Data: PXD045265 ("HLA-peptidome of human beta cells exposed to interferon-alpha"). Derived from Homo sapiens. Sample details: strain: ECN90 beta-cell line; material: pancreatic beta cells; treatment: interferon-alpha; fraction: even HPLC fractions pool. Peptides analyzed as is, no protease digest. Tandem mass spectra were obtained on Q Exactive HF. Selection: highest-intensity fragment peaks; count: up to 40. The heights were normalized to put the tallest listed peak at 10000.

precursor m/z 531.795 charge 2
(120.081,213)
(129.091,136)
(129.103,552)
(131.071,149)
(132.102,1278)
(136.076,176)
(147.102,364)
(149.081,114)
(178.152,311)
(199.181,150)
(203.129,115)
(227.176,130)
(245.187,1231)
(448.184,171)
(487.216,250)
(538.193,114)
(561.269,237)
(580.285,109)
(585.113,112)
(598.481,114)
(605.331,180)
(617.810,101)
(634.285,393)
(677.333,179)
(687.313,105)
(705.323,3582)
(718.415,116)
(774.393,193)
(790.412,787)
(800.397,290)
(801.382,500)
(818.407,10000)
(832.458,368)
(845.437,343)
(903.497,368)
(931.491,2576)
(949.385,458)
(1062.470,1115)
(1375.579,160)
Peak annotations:
* 120.081 = imm(F)
* 132.102 = y1
* 227.176 = y2-H2O
* 245.187 = y2
* 448.184 = int(NDFA)
* 487.216 = b4
* 634.285 = b5
* 677.333 = a6
* 687.313 = b6-H2O
* 705.323 = b6
* 790.412 = a7
* 800.397 = b7-H2O
* 801.382 = b7-NH3
* 818.407 = b7
* 903.497 = a8
* 931.491 = b8
Plausible peptides:
1. KENDFALII (prob. 99%)
Calculated mass: 1061.5757 Da | Bond coverage: 5 of 8 | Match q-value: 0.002 | Protein match: Phospholipid-transporting ATPase IA (ATP8A1, Q9Y2Q0)